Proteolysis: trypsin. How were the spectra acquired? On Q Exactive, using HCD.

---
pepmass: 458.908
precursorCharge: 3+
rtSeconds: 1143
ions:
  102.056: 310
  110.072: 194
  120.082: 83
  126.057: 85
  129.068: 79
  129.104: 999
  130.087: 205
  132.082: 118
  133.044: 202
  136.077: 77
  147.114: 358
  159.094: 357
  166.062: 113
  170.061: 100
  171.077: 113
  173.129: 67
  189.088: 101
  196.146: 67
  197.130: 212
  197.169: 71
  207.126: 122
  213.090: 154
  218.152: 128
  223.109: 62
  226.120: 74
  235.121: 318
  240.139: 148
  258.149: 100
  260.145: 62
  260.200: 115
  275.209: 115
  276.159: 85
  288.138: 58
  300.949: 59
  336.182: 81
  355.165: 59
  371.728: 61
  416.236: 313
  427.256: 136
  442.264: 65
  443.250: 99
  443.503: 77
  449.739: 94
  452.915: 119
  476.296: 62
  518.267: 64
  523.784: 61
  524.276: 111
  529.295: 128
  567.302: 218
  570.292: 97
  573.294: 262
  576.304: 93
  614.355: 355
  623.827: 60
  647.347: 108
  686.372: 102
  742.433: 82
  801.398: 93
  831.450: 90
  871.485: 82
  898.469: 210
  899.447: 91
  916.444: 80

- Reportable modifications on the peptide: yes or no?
  No, there is none to report.

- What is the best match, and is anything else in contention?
  ESTWEKPQELK (confidence 99%)

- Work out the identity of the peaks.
  129.104: y1-H2O, 147.114: y1, 159.094: imm(W), 614.355: y5, 102.056: a1, 130.087: y1-NH3, 529.295: y8^2, 260.200: y2, 189.088: a2, 871.485: y7, 742.433: y6, 371.728: y6^2, 355.165: internal-PQE

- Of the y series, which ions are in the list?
  y1, y2, y5, y6, y7 and y8.

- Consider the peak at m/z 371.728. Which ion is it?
  The peak at m/z 371.728 is assigned to y6^2, which represents the last 6 residues (KPQELK), charge 2+.

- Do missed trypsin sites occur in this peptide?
  No.